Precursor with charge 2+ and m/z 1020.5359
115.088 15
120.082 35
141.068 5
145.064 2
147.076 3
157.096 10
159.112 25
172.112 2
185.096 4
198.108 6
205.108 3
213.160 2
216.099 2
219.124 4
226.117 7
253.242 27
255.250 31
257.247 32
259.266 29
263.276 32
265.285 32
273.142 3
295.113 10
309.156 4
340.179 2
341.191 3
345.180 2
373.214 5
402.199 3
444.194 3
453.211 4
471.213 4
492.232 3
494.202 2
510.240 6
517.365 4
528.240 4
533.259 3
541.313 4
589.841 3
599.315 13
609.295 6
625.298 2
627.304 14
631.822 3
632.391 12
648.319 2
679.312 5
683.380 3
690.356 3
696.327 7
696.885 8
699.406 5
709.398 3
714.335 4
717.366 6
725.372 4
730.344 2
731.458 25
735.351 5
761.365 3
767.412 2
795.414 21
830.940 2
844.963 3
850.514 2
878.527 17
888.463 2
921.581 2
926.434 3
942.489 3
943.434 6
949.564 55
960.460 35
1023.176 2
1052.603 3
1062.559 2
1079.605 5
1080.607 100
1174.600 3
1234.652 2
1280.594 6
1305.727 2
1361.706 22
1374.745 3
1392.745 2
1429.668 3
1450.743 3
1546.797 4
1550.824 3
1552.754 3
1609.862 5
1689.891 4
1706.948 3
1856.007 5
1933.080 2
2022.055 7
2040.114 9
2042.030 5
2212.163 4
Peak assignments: 648.319 y7 | 735.351 y8 +S | 960.460 y10 +PQ | 517.365 b2 +[+304.2071]-VI | 632.391 b3 +D | 731.458 b4 +V | 878.527 b5 +F | 949.564 b6 +A | 1080.607 b7 +M | 1305.727 b9 +PQ | 1392.745 b10 +S | 1550.824 b12 +GT | 943.434 y10-NH3 | 1374.745 b10-H2O | 1689.891 b14-NH3 | 1052.603 a7 | 216.099 internal GTG | 528.240 internal PQSGTG | 120.082 imm(F)
First choice: [+304.2071]-VIDVFAMPQSGTGVSVE
Confidence: firm, 99%
Calculated mass: 2039.0570 Da
Error: +0.1 ppm
Cleavages seen: 9 of 16
Protein match: 26S proteasome non-ATPase regulatory subunit 14 (Psmd14, G3I179)
Protein positions: 69-85
Precursor neutral mass: 2039.057 Da
Specificity: one end was not made by the enzyme
Residues the ladder does not order: V1-I2, P8-Q9, G11-T12, G13-E17

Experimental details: Sample from Cricetulus griseus. The sample: run type: fraction series; strain: CHO-K1 GS; material: cells; extract: tryptic peptides, high pH reversed-phase fraction; fraction: fraction 3. The peptides come from proteins digested with trypsin. The measurements were made on timsTOF Pro.